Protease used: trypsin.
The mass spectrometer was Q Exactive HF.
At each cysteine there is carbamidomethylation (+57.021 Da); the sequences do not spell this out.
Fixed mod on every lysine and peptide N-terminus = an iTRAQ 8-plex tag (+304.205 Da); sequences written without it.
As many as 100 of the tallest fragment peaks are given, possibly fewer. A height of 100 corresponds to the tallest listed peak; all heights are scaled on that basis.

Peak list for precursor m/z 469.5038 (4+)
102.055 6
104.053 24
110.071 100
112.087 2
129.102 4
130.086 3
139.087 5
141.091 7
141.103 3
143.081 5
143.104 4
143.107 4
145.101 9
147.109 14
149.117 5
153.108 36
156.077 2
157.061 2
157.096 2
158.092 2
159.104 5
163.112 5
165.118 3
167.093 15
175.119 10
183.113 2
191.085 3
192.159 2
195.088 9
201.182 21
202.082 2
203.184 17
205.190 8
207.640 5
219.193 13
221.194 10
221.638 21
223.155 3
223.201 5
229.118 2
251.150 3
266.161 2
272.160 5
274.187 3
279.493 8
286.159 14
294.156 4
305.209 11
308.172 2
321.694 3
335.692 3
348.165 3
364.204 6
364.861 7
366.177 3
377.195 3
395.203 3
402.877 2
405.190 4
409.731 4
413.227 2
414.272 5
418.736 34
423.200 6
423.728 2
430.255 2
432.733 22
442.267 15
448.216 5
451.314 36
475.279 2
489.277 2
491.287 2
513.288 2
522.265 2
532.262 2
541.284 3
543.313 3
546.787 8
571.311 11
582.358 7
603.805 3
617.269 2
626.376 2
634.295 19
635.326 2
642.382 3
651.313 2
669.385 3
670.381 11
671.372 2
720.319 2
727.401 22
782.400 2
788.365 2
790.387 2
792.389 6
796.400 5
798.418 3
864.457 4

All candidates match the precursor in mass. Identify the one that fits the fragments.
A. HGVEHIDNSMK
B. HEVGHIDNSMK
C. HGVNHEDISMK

The answer is B. The b and y ion matches total 14 for A, 18 for B and 7 for C.

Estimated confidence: almost certain
Interpreted peaks: [(451.314, "y1"), (582.358, "y2"), (669.385, "y3"), (442.267, "b1"), (221.638, "b1^2+"), (571.311, "b2"), (286.159, "b2^2+"), (670.381, "b3"), (335.692, "b3^2+"), (727.401, "b4"), (364.204, "b4^2+"), (864.457, "b5"), (432.733, "b5^2+"), (489.277, "b6^2+"), (546.787, "b7^2+"), (364.861, "b7^3+"), (603.805, "b8^2+"), (402.877, "b8^3+"), (423.728, "b5-H2O^2+"), (414.272, "a1"), (543.313, "a2"), (642.382, "a3"), (129.102, "int(VG-CO)"), (157.096, "int(VG)"), (167.093, "int(GH-CO)"), (195.088, "int(GH)"), (202.082, "int(NS)"), (223.155, "int(HI-CO)"), (229.118, "int(EV)"), (251.150, "int(HI)"), (294.156, "int(VGH)"), (308.172, "int(GHI)"), (366.177, "int(HID)"), (423.200, "int(EVGH)"), (102.055, "imm. E"), (104.053, "imm. M"), (110.071, "imm. H"), (305.209, "cleaved tag")]